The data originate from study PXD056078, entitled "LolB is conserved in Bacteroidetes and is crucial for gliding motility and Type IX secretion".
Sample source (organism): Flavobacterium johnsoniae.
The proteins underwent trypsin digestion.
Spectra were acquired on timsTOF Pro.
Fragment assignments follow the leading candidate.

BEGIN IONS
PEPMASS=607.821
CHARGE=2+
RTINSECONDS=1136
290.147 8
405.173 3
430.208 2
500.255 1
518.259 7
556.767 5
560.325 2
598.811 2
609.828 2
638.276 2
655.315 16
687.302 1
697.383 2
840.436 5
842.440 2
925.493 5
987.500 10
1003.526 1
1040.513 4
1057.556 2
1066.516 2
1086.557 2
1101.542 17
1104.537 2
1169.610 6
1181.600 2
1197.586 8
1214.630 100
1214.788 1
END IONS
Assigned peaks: {"290.147": "y2 +DR", "405.173": "y3 +D", "518.259": "y4 +L", "655.315": "y5 +H", "840.436": "y6 +K(+57.02)", "987.500": "y7 +F", "1101.542": "y8 +N", "560.325": "b4", "697.383": "b5 +H", "925.493": "b7 +LD", "1040.513": "b8 +D", "500.255": "y4-H2O", "598.811": "precursor-H2O²⁺", "1214.630": "precursor"}
Sequence: INFK(+57.02)HLDDR
Estimated probability: 90%
Lower-ranked matches: none
Chemical formula: C53H83N17O16; Intensity explained: 82%; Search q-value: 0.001; Precursor neutral mass: 1213.627 Da; Order not shown by the fragments: none